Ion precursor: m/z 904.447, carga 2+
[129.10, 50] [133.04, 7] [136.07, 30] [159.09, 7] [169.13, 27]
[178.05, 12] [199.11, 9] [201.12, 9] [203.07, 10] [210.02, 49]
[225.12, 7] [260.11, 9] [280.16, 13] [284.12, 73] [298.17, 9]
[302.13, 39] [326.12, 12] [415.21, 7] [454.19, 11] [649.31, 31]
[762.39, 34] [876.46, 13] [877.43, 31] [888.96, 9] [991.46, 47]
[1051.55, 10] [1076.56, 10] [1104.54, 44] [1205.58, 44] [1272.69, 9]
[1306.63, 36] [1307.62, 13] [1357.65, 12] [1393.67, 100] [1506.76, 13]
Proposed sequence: N[Deamidated]SVISTTLNDLSNWSR (good)
Intensity explained: 58%; Order not shown by the fragments: N1-S2, N9-D10, S12-R16
Fragment ions:
159.09: imm W
201.12: internal-IS
203.07: b2+
284.12: b3-H2O+
302.13: b3+
415.21: b4+
649.31: y5+
762.39: y6+
991.46: y8+
1104.54: y9+
1205.58: y10+
1306.63: y11+
1393.67: y12+
1506.76: y13+

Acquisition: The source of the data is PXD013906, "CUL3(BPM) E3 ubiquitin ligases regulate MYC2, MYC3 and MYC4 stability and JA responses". Taxonomy: Arabidopsis thaliana. Digestion was done with trypsin. Spectra were acquired on Q Exactive.